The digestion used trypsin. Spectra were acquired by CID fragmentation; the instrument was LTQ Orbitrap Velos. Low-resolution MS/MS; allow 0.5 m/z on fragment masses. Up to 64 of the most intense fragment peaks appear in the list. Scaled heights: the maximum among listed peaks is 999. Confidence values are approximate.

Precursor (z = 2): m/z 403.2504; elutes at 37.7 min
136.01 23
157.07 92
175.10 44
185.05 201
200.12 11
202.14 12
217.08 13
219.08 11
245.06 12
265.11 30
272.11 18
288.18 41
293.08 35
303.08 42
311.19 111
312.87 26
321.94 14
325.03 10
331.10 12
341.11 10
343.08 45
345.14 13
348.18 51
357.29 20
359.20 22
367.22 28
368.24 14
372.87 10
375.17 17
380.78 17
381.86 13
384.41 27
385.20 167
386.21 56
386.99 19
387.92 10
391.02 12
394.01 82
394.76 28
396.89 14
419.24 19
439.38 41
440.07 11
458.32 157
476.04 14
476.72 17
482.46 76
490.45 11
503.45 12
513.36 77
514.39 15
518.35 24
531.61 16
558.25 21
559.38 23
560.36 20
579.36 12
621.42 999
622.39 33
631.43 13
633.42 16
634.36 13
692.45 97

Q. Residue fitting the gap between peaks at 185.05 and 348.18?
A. Observed 163.13, residue mass 163.06, matched to tyrosine (Y).

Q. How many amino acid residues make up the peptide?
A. 7 residues in total.

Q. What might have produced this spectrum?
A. IAYGILR (0.98)

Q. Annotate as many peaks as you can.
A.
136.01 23 immonium Y
157.07 92 y1-H2O or a2
175.10 44 y1
185.05 201 b2
200.12 11 unknown
202.14 12 unknown
217.08 13 unknown
219.08 11 unknown
245.06 12 unknown
265.11 30 unknown
272.11 18 unknown
288.18 41 y2
293.08 35 unknown
303.08 42 unknown
311.19 111 y5++
312.87 26 unknown
321.94 14 unknown
325.03 10 unknown
331.10 12 unknown
341.11 10 unknown
343.08 45 unknown
345.14 13 unknown
348.18 51 b3
357.29 20 unknown
359.20 22 unknown
367.22 28 unknown
368.24 14 unknown
372.87 10 unknown
375.17 17 unknown
380.78 17 unknown
381.86 13 unknown
384.41 27 unknown
385.20 167 unknown
386.21 56 unknown
386.99 19 unknown
387.92 10 unknown
391.02 12 unknown
394.01 82 precursor-H2O++
394.76 28 unknown
396.89 14 unknown
419.24 19 unknown
439.38 41 unknown
440.07 11 unknown
458.32 157 y4
476.04 14 unknown
476.72 17 unknown
482.46 76 unknown
490.45 11 unknown
503.45 12 unknown
513.36 77 unknown
514.39 15 unknown
518.35 24 b5
531.61 16 unknown
558.25 21 unknown
559.38 23 unknown
560.36 20 unknown
579.36 12 unknown
621.42 999 y5
622.39 33 y5 isotope
631.43 13 unknown
633.42 16 unknown
634.36 13 unknown
692.45 97 y6

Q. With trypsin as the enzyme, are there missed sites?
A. It has none.